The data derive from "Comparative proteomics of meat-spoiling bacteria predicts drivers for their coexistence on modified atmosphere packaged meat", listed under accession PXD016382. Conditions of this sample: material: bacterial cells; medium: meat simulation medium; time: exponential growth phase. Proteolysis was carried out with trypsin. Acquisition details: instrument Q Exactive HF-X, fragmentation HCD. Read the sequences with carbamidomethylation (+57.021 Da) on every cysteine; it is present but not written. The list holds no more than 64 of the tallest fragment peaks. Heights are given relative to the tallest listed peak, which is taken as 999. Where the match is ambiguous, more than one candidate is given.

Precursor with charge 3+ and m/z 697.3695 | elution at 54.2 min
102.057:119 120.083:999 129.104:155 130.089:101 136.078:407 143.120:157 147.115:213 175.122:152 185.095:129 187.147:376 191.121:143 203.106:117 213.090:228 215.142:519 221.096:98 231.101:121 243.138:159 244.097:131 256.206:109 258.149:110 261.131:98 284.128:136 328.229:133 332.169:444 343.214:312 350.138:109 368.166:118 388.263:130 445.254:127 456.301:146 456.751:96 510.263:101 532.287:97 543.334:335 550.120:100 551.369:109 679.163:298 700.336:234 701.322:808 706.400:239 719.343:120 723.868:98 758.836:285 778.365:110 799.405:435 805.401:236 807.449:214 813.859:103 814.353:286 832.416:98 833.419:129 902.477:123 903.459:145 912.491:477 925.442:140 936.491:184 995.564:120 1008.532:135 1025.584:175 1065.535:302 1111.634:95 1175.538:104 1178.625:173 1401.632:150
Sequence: RIEDADVILEETYSLPAR (high, 90%)
Modified residues: none | Explained intensity: 31% | Neutral mass: 2089.087 Da
Peaks accounted for:
| m/z | ion |
|---|---|
| 102.06 | Imm-E |
| 136.08 | Imm-Y |
| 175.12 | y1 |
| 191.12 | b3-H2O²⁺ |
| 343.21 | y3 |
| 456.30 | y4 |
| 456.75 | b8²⁺ |
| 543.33 | y5 |
| 700.34 | b6 |
| 706.40 | y6 |
| 799.41 | b7 |
| 807.45 | y7 |
| 912.49 | b8 |
| 936.49 | y8 |
| 1025.58 | b9 |
| 1065.54 | y9 |
| 1178.63 | y10 |
Likely also present: ETAFQDPESYFHMYAEK, charge 3, m/z 698.32; its peaks: y1 147.12, b2 231.10, y4 510.26, y6 778.37, y7 925.44, y9 1175.54, y11 1401.63